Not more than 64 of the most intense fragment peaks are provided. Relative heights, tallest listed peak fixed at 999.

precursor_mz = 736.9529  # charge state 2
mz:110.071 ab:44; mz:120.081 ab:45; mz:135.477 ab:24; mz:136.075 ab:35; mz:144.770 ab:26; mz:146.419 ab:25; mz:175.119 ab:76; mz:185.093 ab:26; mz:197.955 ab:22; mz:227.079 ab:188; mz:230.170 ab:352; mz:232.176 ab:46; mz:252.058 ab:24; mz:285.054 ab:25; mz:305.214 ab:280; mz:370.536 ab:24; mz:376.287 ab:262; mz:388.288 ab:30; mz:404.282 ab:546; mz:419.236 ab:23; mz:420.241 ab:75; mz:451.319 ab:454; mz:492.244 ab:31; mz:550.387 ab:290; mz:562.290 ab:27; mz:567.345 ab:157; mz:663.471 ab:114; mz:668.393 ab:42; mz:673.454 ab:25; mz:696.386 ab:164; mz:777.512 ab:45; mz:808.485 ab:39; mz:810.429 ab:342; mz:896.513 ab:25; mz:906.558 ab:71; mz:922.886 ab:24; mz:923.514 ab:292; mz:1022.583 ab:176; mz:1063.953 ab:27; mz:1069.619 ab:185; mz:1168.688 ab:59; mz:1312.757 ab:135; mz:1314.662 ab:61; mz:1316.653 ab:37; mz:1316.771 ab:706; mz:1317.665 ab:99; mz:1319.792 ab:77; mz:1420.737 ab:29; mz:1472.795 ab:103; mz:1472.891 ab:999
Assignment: [+304.2071]-VYENIVK[+304.2071]
Chance of being right: 99%
Chemical formula: C56[13C]14H115N11[15N]4O18; Calculated mass: 1471.8896 Da; Error: +1.1 ppm; Matched intensity: 63%; Bonds covered: 6 of 6; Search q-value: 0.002
Peaks accounted for: 1472.891 precursor | 404.282 b1 | 451.319 y1 | 810.429 b4 | 923.514 b5 | 550.387 y2 | 305.214 intact tag | 376.287 a1 | 1069.619 y6 | 1022.583 b6 | 696.386 b3 | 567.345 b2 | 663.471 y3 | 906.558 y5 | 777.512 y4 | 668.393 a3 | 136.075 Imm-Y

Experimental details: The digesting enzyme was trypsin. The instrument in this experiment was Orbitrap Exploris 480. Peaks come from MaxQuant's processed lists, in which most multiply charged fragments are given as 1+.